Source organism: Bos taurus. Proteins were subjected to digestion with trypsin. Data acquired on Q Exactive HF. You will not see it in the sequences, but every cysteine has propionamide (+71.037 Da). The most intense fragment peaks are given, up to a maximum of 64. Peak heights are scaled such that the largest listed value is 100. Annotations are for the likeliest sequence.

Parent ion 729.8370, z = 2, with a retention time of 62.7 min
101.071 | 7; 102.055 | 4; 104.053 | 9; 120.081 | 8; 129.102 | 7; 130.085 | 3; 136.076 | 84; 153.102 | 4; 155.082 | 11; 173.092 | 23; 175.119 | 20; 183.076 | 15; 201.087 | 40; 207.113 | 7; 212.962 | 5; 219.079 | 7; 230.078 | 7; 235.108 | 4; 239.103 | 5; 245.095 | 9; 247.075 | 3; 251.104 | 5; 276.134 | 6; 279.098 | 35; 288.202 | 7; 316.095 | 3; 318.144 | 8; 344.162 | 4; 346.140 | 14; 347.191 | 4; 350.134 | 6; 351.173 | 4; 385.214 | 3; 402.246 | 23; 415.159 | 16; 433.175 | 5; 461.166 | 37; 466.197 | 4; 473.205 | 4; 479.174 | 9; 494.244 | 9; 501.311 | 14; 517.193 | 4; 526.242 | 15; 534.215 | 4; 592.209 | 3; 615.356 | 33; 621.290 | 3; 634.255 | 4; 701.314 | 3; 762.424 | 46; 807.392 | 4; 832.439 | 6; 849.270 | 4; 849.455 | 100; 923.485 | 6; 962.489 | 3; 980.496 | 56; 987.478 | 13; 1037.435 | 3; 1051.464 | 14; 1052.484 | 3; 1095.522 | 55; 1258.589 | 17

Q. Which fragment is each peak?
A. 175.12 -> y1; 288.20 -> y2; 402.25 -> y3; 501.31 -> y4; 615.36 -> y5; 762.42 -> y6; 849.46 -> y7; 980.50 -> y8; 1095.52 -> y9; 1258.59 -> y10; 201.09 -> b2; 479.17 -> b4; 385.21 -> y3-NH3; 962.49 -> y8-H2O; 621.29 -> y10-NH3^2+; 183.08 -> b2-H2O; 346.14 -> b3-H2O; 461.17 -> b4-H2O; 592.21 -> b5-H2O; 102.06 -> a1; 173.09 -> a2; 207.11 -> internal-AY-CO; 219.08 -> internal-MS; 235.11 -> internal-AY; 247.08 -> internal-DM; 251.10 -> internal-YD-CO; 279.10 -> internal-YD; 350.13 -> internal-AYD; 104.05 -> Imm-M; 120.08 -> Imm-F; 136.08 -> Imm-Y

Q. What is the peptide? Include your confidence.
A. EAYDMSFNVNLR
Match confidence: 0.99

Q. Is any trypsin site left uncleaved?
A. None present.